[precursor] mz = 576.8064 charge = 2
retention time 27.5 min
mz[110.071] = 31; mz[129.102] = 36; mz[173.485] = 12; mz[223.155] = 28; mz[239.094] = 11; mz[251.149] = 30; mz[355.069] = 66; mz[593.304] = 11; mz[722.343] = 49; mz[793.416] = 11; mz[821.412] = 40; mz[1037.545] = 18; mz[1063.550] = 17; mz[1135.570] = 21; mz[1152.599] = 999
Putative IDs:
#1 HLQDVEVKNA: highly likely, 90%
Error: +4.1 ppm | Intensity explained: 88% | Protein: E3 ubiquitin-protein ligase TRIM4 (TRIM4, Q9C037) | Protein positions: 176-185 | Organism: Homo sapiens
Matched peaks:
mz[110.071] = 31 Imm-H; mz[129.102] = 36 unassigned; mz[173.485] = 12 unassigned; mz[223.155] = 28 a2; mz[239.094] = 11 unassigned; mz[251.149] = 30 b2; mz[355.069] = 66 unassigned; mz[593.304] = 11 b5; mz[722.343] = 49 b6; mz[793.416] = 11 a7; mz[821.412] = 40 b7; mz[1037.545] = 18 unassigned; mz[1063.550] = 17 b9; mz[1135.570] = 21 unassigned; mz[1152.599] = 999 precursor

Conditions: Taxonomy: Homo sapiens. The sample: run type: fraction series; strain: SK-N-MC expressing HLA-A*02:01; material: cells; health: Ewing sarcoma; treatment: untreated; extract: HLA class I peptides (bb7.2 immunoprecipitation); fraction: 1. Enzyme field: none; sample not digested. Spectra were acquired on Orbitrap Fusion.